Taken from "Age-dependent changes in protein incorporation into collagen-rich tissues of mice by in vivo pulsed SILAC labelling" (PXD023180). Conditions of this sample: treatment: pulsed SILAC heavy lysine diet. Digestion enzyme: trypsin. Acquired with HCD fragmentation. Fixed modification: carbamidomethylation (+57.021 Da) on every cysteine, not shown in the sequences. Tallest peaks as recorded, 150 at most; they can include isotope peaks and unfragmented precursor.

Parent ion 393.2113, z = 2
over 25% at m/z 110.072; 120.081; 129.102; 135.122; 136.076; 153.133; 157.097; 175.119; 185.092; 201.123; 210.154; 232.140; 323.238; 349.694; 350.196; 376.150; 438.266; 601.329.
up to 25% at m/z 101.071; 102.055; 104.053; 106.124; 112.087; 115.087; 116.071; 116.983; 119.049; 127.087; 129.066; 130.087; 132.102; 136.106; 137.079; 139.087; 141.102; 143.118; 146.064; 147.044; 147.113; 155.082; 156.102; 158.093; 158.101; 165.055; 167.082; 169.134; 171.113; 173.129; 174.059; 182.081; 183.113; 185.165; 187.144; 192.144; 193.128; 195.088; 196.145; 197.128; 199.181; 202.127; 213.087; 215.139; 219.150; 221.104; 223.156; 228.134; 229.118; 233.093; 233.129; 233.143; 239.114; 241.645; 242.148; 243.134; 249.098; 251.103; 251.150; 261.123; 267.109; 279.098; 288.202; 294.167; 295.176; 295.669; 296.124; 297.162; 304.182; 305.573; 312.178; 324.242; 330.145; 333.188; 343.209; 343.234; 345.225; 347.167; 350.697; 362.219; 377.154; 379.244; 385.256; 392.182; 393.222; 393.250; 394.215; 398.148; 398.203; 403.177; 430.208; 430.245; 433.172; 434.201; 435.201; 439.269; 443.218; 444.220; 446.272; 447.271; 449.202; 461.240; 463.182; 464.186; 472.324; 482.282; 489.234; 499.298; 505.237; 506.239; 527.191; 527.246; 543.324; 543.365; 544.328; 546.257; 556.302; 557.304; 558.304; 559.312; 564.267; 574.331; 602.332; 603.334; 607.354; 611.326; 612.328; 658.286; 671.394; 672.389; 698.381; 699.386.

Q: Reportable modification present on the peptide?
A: Yes, record a heavy SILAC label on K7.

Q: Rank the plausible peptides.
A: SPYDIGK[Label:13C(6)] - 0.99

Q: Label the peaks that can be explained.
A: 153.133 = y1 | 210.154 = y2 | 323.238 = y3 | 438.266 = y4 | 601.329 = y5 | 698.381 = y6 | 349.694 = y6(2+) | 185.092 = b2 | 463.182 = b4 | 135.122 = y1-H2O | 136.106 = y1-NH3 | 192.144 = y2-H2O | 193.128 = y2-NH3 | 167.082 = b2-H2O | 330.145 = b3-H2O | 157.097 = a2 | 143.118 = internal IG-CO | 171.113 = internal IG | 201.123 = internal DI-CO | 229.118 = internal DI | 233.129 = internal PY-CO | 251.103 = internal YD-CO | 261.123 = internal PY | 279.098 = internal YD | 376.150 = internal PYD | 392.182 = internal YDI | 449.202 = internal YDIG | 489.234 = internal PYDI | 546.257 = internal PYDIG | 136.076 = imm Y | 137.079 = imm Y 13C | 158.101 = a2 13C | 202.127 = internal DI-CO 13C | 324.242 = y3 13C | 350.196 = y6(2+) 13C | 350.697 = y6(2+) 13C2 | 377.154 = internal PYD 13C | 439.269 = y4 13C | 464.186 = b4 13C | 602.332 = y5 13C | 603.334 = y5 13C2 | 699.386 = y6 13C

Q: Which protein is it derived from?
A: Chitinase-like protein 3 (Chil3, O35744), residues 231 to 237 (not unique: other genes encoding it, 1).

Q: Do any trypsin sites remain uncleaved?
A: No site was missed.

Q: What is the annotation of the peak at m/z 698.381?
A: The peak at m/z 698.381 is the ion y6, which here means the last 6 residues (PYDIGK), charge 1+.

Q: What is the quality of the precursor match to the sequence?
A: Theoretical m/z 393.2104; mass error +2.3 ppm.